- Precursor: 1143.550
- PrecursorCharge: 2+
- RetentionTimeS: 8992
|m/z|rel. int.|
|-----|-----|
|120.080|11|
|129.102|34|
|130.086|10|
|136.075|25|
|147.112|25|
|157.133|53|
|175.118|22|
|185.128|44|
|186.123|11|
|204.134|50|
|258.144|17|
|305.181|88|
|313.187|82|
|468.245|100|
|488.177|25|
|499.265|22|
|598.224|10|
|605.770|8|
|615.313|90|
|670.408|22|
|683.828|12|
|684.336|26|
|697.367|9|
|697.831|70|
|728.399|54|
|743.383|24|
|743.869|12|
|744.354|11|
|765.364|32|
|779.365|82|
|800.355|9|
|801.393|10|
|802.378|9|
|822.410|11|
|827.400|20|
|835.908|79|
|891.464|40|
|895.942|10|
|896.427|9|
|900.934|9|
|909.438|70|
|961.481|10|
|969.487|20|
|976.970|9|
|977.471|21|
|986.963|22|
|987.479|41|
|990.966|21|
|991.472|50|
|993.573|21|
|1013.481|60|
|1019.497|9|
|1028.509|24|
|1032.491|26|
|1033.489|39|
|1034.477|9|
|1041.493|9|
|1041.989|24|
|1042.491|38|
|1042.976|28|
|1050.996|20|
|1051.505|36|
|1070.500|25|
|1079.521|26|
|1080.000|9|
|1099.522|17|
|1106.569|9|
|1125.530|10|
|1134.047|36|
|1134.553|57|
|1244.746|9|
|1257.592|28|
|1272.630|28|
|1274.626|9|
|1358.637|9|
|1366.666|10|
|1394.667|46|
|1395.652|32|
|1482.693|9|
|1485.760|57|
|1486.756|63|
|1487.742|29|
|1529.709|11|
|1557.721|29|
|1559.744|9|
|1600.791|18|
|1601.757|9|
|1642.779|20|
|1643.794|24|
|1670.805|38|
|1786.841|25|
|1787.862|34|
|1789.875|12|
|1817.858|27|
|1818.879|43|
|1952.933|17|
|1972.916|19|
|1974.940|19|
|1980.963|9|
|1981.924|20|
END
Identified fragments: 120.08 = immonium F, 129.10 = y1-18, 130.09 = y1-17, 136.08 = immonium Y, 147.11 = y1, 157.13 = a2, 185.13 = b2, 186.12 = y2-18, 204.13 = y2, 305.18 = y3, 313.19 = b3, 468.25 = y4, 488.18 = internal WGED, 499.27 = b4, 615.31 = y5, 697.83 = b12^2, 728.40 = y6, 743.38 = y12^2, 779.37 = b13^2, 800.36 = b7, 827.40 = b14-17^2, 835.91 = b14^2, 891.46 = y7, 900.93 = b15-17^2, 909.44 = b15^2, 986.96 = y16^2, 990.97 = b16^2, 991.47 = b16^2 M+1, 1013.48 = b9, 1028.51 = y8, 1032.49 = b17-18^2, 1041.49 = b17^2, 1041.99 = y17-18^2, 1042.49 = y17-17^2, 1051.00 = y17^2, 1051.51 = y17^2 M+1, 1134.05 = precursor-18^2, 1134.55 = precursor-17^2, 1257.59 = b11, 1272.63 = y10, 1366.67 = a12, 1394.67 = b12, 1485.76 = y12, 1486.76 = y12 M+1, 1557.72 = b13, 1600.79 = y13, 1670.81 = b14, 1786.84 = y15, 1789.88 = a15, 1817.86 = b15, 1952.93 = a16, 1972.92 = y16, 1980.96 = b16
First choice: AIQWGEDGRPFHYLFYTGK picked at isotope +1
Conf.: fairly high, 90%
Modifications: none; Explained intensity: 71%; Protein match: Small ribosomal subunit protein uS9m (MRPS9, P82933); Location: 137-155; Organism: Homo sapiens

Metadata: The sample comes from Homo sapiens. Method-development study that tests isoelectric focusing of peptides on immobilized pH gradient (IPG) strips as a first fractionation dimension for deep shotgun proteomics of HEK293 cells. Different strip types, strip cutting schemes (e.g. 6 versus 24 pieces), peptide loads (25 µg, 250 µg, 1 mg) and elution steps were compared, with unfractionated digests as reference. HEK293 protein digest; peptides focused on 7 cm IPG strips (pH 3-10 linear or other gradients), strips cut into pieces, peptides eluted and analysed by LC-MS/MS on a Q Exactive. Digestion: trypsin. Fragment ions were generated by HCD.